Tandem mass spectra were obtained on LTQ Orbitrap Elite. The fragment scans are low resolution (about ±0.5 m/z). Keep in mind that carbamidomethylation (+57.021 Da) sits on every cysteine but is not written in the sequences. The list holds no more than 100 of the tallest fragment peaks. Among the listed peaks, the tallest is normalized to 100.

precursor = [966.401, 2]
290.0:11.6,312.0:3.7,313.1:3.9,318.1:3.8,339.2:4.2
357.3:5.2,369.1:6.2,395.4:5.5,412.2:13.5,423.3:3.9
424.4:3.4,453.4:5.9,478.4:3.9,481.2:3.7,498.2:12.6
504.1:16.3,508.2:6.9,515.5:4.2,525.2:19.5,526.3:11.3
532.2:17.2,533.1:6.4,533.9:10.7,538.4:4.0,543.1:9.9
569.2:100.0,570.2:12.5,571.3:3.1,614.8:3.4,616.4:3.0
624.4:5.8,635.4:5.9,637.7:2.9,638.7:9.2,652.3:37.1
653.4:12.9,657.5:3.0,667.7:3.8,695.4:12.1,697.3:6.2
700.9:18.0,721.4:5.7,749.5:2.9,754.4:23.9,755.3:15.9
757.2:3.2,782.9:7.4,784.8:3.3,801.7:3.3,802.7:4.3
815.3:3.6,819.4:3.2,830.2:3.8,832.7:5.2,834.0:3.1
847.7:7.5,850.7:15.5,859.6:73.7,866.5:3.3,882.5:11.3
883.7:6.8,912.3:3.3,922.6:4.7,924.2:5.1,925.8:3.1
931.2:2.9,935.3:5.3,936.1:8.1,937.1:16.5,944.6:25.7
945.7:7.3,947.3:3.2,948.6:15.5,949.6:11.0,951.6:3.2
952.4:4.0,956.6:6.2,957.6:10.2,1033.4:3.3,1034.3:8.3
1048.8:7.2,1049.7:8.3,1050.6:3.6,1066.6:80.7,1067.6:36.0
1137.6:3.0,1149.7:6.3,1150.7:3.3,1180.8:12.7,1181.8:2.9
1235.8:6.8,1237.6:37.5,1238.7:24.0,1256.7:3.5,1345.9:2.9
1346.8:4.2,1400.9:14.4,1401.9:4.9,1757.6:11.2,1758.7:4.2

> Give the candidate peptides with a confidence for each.
1) [Ammonia-loss]-CAPGYYGNPSQGQPCHR, 99%

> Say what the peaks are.
569.2 -> y4, 1066.6 -> y9, 859.6 -> y15^2+, 1237.6 -> y11, 1067.6 -> y9 M+1, 1238.7 -> y11 M+1, 754.4 -> y6, 700.9 -> y12^2+, 532.2 -> b5, 504.1 -> a5, 850.7 -> y15-H2O^2+, 1400.9 -> y12, 1180.8 -> y10, 570.2 -> y4 M+1, 695.4 -> b6, 882.5 -> y7, 1757.6 -> b16, 533.9 -> y9^2+, 957.6 -> precursor-H2O^2+, 883.7 -> y7 M+1, 533.1 -> b5 M+1, 369.1 -> b4, 697.3 -> y5, 1401.9 -> y12 M+1, 1758.7 -> b16 M+1, 866.5 -> b8, 1033.4 -> b10-NH3, 951.6 -> y8-H2O, 1181.8 -> y10 M+1